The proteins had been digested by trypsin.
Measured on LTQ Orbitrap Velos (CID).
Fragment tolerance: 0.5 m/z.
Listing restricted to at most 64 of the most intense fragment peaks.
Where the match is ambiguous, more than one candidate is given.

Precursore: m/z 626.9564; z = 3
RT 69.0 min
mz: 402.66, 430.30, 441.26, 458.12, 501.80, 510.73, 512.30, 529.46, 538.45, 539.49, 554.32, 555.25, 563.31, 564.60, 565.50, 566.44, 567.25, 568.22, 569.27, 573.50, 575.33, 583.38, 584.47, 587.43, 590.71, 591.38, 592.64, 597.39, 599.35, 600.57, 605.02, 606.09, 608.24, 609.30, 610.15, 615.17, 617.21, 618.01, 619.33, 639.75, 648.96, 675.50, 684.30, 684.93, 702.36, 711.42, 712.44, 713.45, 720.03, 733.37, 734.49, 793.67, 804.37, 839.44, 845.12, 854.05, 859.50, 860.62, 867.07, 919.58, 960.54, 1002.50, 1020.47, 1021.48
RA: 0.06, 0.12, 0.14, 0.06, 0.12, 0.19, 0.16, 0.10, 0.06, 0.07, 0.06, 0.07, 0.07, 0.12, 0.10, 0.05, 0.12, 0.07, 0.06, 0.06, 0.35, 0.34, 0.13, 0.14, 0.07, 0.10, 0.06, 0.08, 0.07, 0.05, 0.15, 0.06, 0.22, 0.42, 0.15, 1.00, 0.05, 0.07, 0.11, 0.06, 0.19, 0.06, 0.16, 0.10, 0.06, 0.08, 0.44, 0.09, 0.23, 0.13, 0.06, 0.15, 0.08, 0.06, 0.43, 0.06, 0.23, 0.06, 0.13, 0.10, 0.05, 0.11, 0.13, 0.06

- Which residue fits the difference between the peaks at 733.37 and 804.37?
  The distance between the peaks is 71.00, which fits the residue mass of alanine (A), 71.04.

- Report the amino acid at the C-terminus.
  Lysine (K).

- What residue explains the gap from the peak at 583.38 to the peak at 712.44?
  They sit 129.06 apart, and that matches glutamate (E) (residue mass 129.04).

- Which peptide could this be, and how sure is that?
  ATGEVM(ox)GAADTFEAAFFK
Posterior probability: 99%
Lower-ranked matches: none found

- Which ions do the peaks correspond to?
  430.30 [a5 or y7^2], 441.26 [y3], 501.80 [b11-H2O^2], 510.73 [b11^2], 512.30 [y4], 538.45 [y9^2], 575.33 [b12-H2O^2], 583.38 [y5], 609.30 [y11^2], 648.96 [b13^2], 684.30 [b14^2], 712.44 [y6], 713.45 [y6 13C], 720.03 [b15^2], 733.37 [b8], 734.49 [b8 13C], 793.67 [b16^2], 804.37 [b9], 845.12 [y16-H2O^2], 854.05 [y16^2], 859.50 [y7], 860.62 [y7 13C], 867.07 [b17^2], 960.54 [y8], 1002.50 [b11-H2O], 1020.47 [b11], 1021.48 [b11 13C]

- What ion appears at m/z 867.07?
  It is b17^2 at m/z 867.07: the first 17 residues (ATGEVMGAADTFEAAFF), charge 2+.

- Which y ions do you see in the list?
  y3, y4, y5, y6, y7, y8, y9, y11 and y16.